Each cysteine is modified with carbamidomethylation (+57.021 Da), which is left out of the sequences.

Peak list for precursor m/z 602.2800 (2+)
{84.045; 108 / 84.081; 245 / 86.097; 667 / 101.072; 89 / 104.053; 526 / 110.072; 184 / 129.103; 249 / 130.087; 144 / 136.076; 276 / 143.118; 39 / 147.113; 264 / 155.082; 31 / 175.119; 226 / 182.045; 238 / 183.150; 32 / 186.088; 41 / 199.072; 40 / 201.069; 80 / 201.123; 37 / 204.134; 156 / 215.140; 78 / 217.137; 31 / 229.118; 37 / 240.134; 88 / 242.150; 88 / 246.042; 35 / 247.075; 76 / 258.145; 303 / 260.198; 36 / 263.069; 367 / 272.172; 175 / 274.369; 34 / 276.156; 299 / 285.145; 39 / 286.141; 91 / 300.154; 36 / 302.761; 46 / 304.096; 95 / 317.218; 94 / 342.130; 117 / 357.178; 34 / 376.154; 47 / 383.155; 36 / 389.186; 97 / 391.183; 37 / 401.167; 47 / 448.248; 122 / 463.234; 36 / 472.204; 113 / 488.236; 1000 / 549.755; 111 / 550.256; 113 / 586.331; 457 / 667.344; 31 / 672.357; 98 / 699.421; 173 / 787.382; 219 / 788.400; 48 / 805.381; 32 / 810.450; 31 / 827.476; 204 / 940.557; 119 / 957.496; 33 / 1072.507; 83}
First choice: MN(deam)GLDAIPDEK (0.99)
PTMs: deamidation on N2
Formula: C50H82N12O20S
Precursor mass error: -2.9 ppm
Share of listed intensity explained: 52%
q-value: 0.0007
Assigned peaks:
{84.045; 108 <imm. E-18> / 84.081; 245 <imm. K-17> / 86.097; 667 <imm. L/I> / 101.072; 89 <unknown> / 104.053; 526 <imm. M> / 110.072; 184 <unknown> / 129.103; 249 <y(1)-18> / 130.087; 144 <y(1)-17> / 136.076; 276 <unknown> / 143.118; 39 <unknown> / 147.113; 264 <y(1)> / 155.082; 31 <unknown> / 175.119; 226 <unknown> / 182.045; 238 <unknown> / 183.150; 32 <unknown> / 186.088; 41 <unknown> / 199.072; 40 <unknown> / 201.069; 80 <unknown> / 201.123; 37 <internal LD-28> / 204.134; 156 <unknown> / 215.140; 78 <unknown> / 217.137; 31 <unknown> / 229.118; 37 <internal LD> / 240.134; 88 <unknown> / 242.150; 88 <unknown> / 246.042; 35 <unknown> / 247.075; 76 <b(2)> / 258.145; 303 <y(2)-18> / 260.198; 36 <unknown> / 263.069; 367 <unknown> / 272.172; 175 <unknown> / 274.369; 34 <unknown> / 276.156; 299 <y(2)> / 285.145; 39 <unknown> / 286.141; 91 <internal N(deam)GL> / 300.154; 36 <internal LDA> / 302.761; 46 <unknown> / 304.096; 95 <b(3)> / 317.218; 94 <unknown> / 342.130; 117 <internal PDE> / 357.178; 34 <internal GLDA> / 376.154; 47 <unknown> / 383.155; 36 <unknown> / 389.186; 97 <unknown> / 391.183; 37 <y(3)> / 401.167; 47 <internal N(deam)GLD> / 448.248; 122 <unknown> / 463.234; 36 <unknown> / 472.204; 113 <unknown> / 488.236; 1000 <y(4)> / 549.755; 111 <unknown> / 550.256; 113 <unknown> / 586.331; 457 <unknown> / 667.344; 31 <unknown> / 672.357; 98 <y(6)> / 699.421; 173 <unknown> / 787.382; 219 <y(7)> / 788.400; 48 <unknown> / 805.381; 32 <unknown> / 810.450; 31 <unknown> / 827.476; 204 <unknown> / 940.557; 119 <unknown> / 957.496; 33 <y(9)> / 1072.507; 83 <unknown>}

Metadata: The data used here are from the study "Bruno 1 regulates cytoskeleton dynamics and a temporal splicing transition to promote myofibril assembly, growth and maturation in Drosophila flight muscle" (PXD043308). Sampled organism(s): Drosophila melanogaster. Sample details: material: flight muscle. The protein sample was treated with trypsin for digestion. Peptides were fragmented with HCD and the spectra were recorded on Q Exactive HF.